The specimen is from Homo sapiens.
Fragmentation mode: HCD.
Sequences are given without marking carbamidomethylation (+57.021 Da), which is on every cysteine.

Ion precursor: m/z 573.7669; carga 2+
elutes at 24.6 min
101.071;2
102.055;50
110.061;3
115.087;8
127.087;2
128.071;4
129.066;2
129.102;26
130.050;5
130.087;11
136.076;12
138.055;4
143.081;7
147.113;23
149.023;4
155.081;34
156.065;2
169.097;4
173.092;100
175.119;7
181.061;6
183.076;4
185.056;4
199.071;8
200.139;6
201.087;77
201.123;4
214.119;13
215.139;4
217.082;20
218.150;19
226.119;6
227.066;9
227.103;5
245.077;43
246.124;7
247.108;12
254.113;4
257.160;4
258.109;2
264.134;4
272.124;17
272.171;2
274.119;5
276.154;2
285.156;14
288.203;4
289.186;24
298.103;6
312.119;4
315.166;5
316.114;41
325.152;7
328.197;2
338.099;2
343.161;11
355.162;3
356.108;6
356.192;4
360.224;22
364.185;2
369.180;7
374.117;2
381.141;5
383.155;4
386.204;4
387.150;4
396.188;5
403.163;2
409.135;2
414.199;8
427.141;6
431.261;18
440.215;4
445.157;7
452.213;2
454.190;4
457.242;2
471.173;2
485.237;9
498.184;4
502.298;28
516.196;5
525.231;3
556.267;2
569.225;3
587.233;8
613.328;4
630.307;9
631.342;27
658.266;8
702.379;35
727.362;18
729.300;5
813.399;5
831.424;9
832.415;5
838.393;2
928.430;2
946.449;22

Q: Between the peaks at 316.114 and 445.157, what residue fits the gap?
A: Gap 129.043: glutamate (E), residue mass 129.043.

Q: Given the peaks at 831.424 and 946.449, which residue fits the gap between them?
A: Observed 115.025, residue mass 115.027, matched to aspartate (D).

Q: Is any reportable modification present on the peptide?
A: None.

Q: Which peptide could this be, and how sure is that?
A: AEDEAEAAAAAK
Est. probability: 99%

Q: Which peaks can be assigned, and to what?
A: 102.055 = imm(E), 115.087 = AA-28 internal, 129.102 = y1-18, 130.087 = y1-17, 143.081 = AA internal, 147.113 = y1, 173.092 = a2, 183.076 = b2-18, 200.139 = y2-18, 201.087 = b2, 201.123 = y2-17, 214.119 = AAA internal, 217.082 = ED-28 internal, 218.150 = y2, 227.066 = ED-18 internal, 245.077 = ED internal, 254.113 = AEA-18 internal, 272.124 = AEA internal, 285.156 = AAAA internal, 289.186 = y3, 298.103 = b3-18, 316.114 = b3, 343.161 = AEAA internal, 356.108 = EDE-18 internal, 360.224 = y4, 374.117 = EDE internal, 427.141 = b4-18, 431.261 = y5, 445.157 = b4, 498.184 = b5-18, 502.298 = y6, 516.196 = b5, 613.328 = y7-18, 631.342 = y7, 702.379 = y8, 831.424 = y9, 928.430 = y10-18, 946.449 = y10

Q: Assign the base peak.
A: mz=173.092; ion=a2; description=the first 2 residues (AE), charge 1+, minus CO

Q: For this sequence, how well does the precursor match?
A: m/z calculated: 573.7673. Resulting error: -0.7 ppm.